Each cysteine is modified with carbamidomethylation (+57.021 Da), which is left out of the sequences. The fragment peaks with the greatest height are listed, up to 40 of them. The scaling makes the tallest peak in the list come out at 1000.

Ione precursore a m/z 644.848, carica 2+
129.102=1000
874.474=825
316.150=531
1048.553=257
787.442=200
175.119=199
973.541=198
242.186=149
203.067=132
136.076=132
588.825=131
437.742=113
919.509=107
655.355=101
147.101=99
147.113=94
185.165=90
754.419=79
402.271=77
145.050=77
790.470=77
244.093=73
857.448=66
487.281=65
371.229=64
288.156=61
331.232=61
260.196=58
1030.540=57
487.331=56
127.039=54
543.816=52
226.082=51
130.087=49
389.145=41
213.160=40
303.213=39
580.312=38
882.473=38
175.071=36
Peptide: SDLVSGNEALKR (99%)
PTMs: none | Elemental formula: C53H93N17O20 | Calculated mass: 1287.6783 Da | Share of listed intensity explained: 50% | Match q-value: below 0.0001 | Protein match: Uncharacterized protein (CHLRE_02g145850v5, A8J0X0) | Taxon: Chlamydomonas reinhardtii | Neutral mass: 1287.681 Da
Explained peaks: y(1) (175.119) | y(2) (303.213) | y(4) (487.331) | y(7) (787.442) | y(8) (874.474) | y(8)++ (437.742) | y(9) (973.541) | y(9)++ (487.281) | y(10)++ (543.816) | b(2) (203.067) | b(3) (316.150) | y(8)-NH3 (857.448) | a(2) (175.071) | a(3) (288.156) | internal LV-CO (185.165) | internal LV (213.160) | internal NE-H2O (226.082) | internal NE (244.093)
Likely also present: LKEESTTVAALK, charge 2, m/z 645.37; its peaks: y(1) (147.113) | b(2) (242.186) | y(2) (260.196) | y(3) (331.232) | b(3) (371.229) | y(4) (402.271) | y(8) (790.470) | y(9) (919.509) | b(10) (1030.540) | y(10) (1048.553)

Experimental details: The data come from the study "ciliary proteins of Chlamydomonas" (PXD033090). Taxonomy: Chlamydomonas reinhardtii. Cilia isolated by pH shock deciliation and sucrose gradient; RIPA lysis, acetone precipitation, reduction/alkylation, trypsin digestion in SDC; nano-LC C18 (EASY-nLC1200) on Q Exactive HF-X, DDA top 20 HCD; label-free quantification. Experimental condition: strain: 21gr (CC-1690, mt+); genotype: wild type; material: cilia. Proteins were subjected to digestion with trypsin. Fragmentation method: HCD.